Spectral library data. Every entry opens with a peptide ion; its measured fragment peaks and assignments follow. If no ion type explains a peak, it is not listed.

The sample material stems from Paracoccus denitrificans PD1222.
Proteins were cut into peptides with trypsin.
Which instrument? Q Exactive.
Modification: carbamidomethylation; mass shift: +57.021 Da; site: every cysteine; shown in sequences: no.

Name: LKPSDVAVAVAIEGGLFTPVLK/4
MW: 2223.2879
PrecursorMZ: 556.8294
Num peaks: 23
157.134 641 AI-CO internal
171.113 517 VA internal
185.129 180 AI internal
197.129 211 PV internal
242.151 217 AVA internal
242.187 220 b2
243.135 223 IE internal
260.197 415 y2
298.174 128 TPV internal
300.119 164 PSD internal
314.171 114 AIE internal
341.217 113 VAVA internal
456.317 999 y4
470.224 405 PSDVA internal
569.296 163 PSDVAV internal
640.362 155 b6
704.430 791 y6
711.403 566 b7
810.465 179 b8
881.515 379 b9
931.559 419 y9
1051.609 211 b11
1060.606 375 y10
Match probability: 99%

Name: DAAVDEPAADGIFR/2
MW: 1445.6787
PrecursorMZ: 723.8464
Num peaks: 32
120.081 32 immonium F
143.118 93 AV-CO internal
159.077 149 a2
169.097 26 PA internal
171.113 62 AV internal
175.119 108 y1
187.072 707 b2
215.103 56 VD internal
230.114 25 a3
245.077 77 DE internal
258.109 999 b3
286.140 120 AVD internal
322.188 48 y2
329.181 56 a4
342.131 26 DEP internal
344.145 48 VDE internal
355.162 23 PAAD internal
357.177 147 b4
417.265 29 y3-H2O
423.728 70 y8++
472.203 40 b5
492.294 325 y4
601.248 24 b6
607.320 55 y5
678.358 56 y6
749.396 52 y7
846.447 798 y8
957.487 37 y9-H2O
975.491 189 y9
1072.505 22 y10-H2O
1090.518 510 y10
1189.585 106 y11
Match probability: 99%